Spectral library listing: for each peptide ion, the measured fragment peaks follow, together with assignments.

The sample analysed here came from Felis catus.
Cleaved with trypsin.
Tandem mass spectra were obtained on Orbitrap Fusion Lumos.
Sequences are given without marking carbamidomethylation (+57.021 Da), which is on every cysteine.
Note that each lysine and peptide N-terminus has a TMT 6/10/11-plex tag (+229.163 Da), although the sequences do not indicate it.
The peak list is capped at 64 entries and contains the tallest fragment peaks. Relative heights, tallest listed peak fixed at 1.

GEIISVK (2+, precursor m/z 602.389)
(102.182 | 0.03)
(104.881 | 0.04)
(107.123 | 0.04)
(109.876 | 0.03)
(110.071 | 0.06)
(120.080 | 0.05)
(145.292 | 0.05)
(151.099 | 0.05)
(173.149 | 0.10)
(173.158 | 0.05)
(182.661 | 0.05)
(182.765 | 0.05)
(197.651 | 0.05)
(207.359 | 0.05)
(230.169 | 0.78) = whole tag
(231.513 | 0.05)
(259.269 | 0.05)
(287.190 | 0.10) = b_1
(315.258 | 0.15)
(337.963 | 0.06)
(343.252 | 0.43)
(376.273 | 0.57) = y_1
(388.237 | 0.14) = a_2
(400.271 | 0.08)
(416.231 | 0.56) = b_2
(456.335 | 0.35)
(475.340 | 0.20) = y_2
(494.115 | 0.06)
(501.320 | 0.17) = a_3
(519.971 | 0.08)
(520.264 | 0.06)
(529.315 | 0.41) = b_3
(562.372 | 0.51) = y_3
(593.381 | 0.16) = precursor-H2O^2+
(642.398 | 0.44) = b_4
(675.456 | 0.46) = y_4
(711.425 | 0.08) = b_5-H2O
(729.430 | 0.35) = b_5
(788.537 | 0.30) = y_5
(810.485 | 0.09) = b_6-H2O
(828.497 | 0.18) = b_6
(846.510 | 0.11)
(974.598 | 0.29)
(1045.637 | 0.71)
(1046.639 | 0.92)
(1048.647 | 0.40)
(1049.530 | 0.09)
(1049.644 | 1.00)
Confidence: 99%